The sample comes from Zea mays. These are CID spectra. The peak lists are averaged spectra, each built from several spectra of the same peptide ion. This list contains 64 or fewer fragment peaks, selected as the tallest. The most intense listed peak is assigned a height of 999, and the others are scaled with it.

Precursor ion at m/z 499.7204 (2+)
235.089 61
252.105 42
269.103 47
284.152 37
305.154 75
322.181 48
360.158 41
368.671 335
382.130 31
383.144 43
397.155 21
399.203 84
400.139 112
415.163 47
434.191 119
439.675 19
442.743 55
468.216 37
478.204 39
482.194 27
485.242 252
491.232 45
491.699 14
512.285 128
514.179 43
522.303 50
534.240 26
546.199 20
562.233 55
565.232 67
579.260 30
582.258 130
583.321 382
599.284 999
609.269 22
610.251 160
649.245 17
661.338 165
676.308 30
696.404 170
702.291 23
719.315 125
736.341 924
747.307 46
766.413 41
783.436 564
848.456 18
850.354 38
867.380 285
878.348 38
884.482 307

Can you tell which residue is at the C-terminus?
R, arginine.

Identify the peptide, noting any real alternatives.
MMHNYFR, 99%

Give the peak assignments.
235.089: a2
252.105: internal HN
269.103: internal MH
305.154: y2-NH3
322.181: y2
360.158: y5-NH3^2
368.671: y5^2
382.130: b3-H2O
383.144: internal MHN
400.139: b3
415.163: internal HNY
434.191: y6^2
468.216: y3-NH3
485.242: y3
514.179: b4
546.199: internal MHNY
562.233: internal HNYF
582.258: y4-NH3
599.284: y4
719.315: y5-NH3
736.341: y5
850.354: y6-NH3
867.380: y6

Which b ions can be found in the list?
b3 and b4.

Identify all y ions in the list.
y2, y3, y4, y5 and y6.

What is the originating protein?
NAD(P)H-quinone oxidoreductase subunit H, chloroplastic (ndhH, P25709), residues 153 to 159.